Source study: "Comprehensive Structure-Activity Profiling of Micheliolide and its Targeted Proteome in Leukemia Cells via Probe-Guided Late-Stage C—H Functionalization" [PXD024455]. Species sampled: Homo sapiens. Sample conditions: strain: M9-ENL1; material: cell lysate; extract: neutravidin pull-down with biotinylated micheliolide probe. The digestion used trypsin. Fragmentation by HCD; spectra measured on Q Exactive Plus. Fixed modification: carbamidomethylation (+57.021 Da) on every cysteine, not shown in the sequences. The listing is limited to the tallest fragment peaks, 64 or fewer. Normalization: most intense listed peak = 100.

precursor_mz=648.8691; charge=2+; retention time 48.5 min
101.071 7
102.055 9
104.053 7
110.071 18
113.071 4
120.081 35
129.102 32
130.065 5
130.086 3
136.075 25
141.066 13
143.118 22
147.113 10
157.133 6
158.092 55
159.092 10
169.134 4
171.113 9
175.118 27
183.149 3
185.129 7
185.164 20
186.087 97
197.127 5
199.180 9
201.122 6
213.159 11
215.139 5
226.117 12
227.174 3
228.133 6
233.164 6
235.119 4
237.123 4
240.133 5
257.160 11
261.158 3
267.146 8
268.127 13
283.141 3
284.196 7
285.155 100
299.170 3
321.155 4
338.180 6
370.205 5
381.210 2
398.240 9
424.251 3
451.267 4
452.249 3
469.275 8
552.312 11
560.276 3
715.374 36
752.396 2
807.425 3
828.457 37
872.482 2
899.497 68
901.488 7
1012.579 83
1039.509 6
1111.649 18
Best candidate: NAVLAIYTIYR
Match confidence: 99%
Not ruled out: nothing close
Share of listed intensity explained: 74%
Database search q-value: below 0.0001
Taxon: Homo sapiens
Precursor neutral mass: 1295.724 Da
Order not shown by the fragments: N1-A2
Labelled peaks: 136.075 Y immonium; 143.118 internal AV-CO; 157.133 internal LA-CO; 158.092 a2; 171.113 internal AV; 175.118 y1; 185.129 internal LA; 185.164 internal VL-CO; 186.087 b2; 197.127 internal TI-H2O; 213.159 internal VL; 215.139 internal TI; 257.160 a3; 267.146 b3-H2O; 268.127 b3-NH3; 284.196 internal AVL; 285.155 b3; 321.155 y2-NH3; 338.180 y2; 381.210 b4-NH3; 398.240 b4; 451.267 y3; 452.249 b5-NH3; 469.275 b5; 552.312 y4; 715.374 y5; 828.457 y6; 899.497 y7; 1012.579 y8; 1111.649 y9